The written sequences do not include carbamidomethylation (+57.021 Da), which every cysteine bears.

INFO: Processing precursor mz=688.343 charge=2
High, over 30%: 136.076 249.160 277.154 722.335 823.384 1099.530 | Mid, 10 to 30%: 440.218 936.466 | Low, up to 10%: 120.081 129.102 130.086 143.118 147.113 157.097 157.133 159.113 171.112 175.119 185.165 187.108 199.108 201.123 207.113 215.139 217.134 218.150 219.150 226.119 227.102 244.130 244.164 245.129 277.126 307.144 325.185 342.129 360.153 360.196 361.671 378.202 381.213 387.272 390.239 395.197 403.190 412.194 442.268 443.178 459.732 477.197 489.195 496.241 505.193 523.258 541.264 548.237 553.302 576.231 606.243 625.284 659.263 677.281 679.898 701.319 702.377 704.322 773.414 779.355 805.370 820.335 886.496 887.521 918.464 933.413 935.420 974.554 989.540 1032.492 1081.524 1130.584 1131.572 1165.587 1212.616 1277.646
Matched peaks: 147.113 is y1 +K, 218.150 is y2 +A, 381.213 is y3 +Y, 496.241 is y4 +D, 625.284 is y5 +E, 722.335 is y6 +P, 361.671 is y6 2+, 823.384 is y7 +T, 412.194 is y7 2+, 936.466 is y8 +L, 1099.530 is y9 +Y, 1212.616 is y10 +L, 277.154 is b2 +YL, 440.218 is b3 +Y, 553.302 is b4 +L, 129.102 is y1-H2O, 130.086 is y1-NH3, 201.123 is y2-NH3, 704.322 is y6-H2O, 805.370 is y7-H2O, 403.190 is y7-H2O 2+, 918.464 is y8-H2O, 459.732 is y8-H2O 2+, 1081.524 is y9-H2O, 541.264 is y9-H2O 2+, 249.160 is a2, 171.112 is internal TP-CO, 199.108 is internal TP, 215.139 is internal LT, 227.102 is internal PE, 342.129 is internal PED, 378.202 is internal YLT, 390.239 is internal LYL, 443.178 is internal TPED, 505.193 is internal PEDY, 576.231 is internal PEDYA, 136.076 is imm Y
Sequences that fit: {"YLYLTPEDYAK": "99%"}
Modifications: none; Chemical formula: C66H94N12O20; Theoretical neutral mass: 1374.6707 Da; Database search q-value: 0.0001; Observed mass: 1374.671 Da; Order not shown by the fragments: none

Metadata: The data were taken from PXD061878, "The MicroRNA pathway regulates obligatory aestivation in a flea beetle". The biological source of the sample is Psylliodes chrysocephalus. Experimental condition: material: whole body, adult females (pool of 4). Cleavage enzyme: trypsin. How were the spectra acquired? On Q Exactive, using HCD.